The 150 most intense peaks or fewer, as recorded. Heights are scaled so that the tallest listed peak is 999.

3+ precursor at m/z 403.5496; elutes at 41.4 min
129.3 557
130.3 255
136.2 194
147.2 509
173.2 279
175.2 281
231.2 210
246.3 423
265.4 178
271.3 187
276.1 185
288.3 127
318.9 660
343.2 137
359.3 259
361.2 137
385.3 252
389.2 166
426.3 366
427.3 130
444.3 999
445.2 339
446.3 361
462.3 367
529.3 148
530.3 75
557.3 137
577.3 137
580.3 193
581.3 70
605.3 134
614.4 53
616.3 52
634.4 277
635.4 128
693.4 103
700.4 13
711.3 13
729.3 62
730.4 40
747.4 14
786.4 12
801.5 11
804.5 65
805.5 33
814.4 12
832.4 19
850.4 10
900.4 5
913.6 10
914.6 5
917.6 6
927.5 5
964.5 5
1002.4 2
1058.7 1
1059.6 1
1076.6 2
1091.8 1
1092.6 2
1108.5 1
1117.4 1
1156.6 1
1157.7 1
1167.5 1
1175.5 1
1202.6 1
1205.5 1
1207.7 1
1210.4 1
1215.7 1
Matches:
- EFKGLGDCLVK - high, 99%
Formula: C54H89N13O16S
Calculated mass: 1207.6271 Da
Error: -0.1 ppm
Matched intensity: 44%
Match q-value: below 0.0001
Protein's organism: Mus musculus
Observed mass: 1207.627 Da
Residues whose order the peaks leave open: E1-K3, G4-L5, D7-C8
Fragment assignments: y4-H2O or b4-H2O = 444.3; y1-H2O = 129.3; y1 = 147.2; y2 = 246.3; y4 or b4 = 462.3; y6 = 634.4; y3 = 359.3; y5 = 577.3; b5-H2O = 557.3; y6 M+1 = 635.4; b5^2 = 288.3; y8 = 804.5; b6-H2O = 614.4; y6-H2O = 616.3; y8 M+1 = 805.5; b8 = 850.4

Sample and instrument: Species: Mus musculus. Sample conditions: strain: TX1072 female embryonic stem cell line or derived clone; material: embryonic stem cell nuclear extract; extract: anti-FLAG immunoprecipitation, on-bead digest. Cleaved with trypsin. MS instrument: Orbitrap Fusion | fragmentation: HCD. The fragment scans are low resolution (about ±0.5 m/z).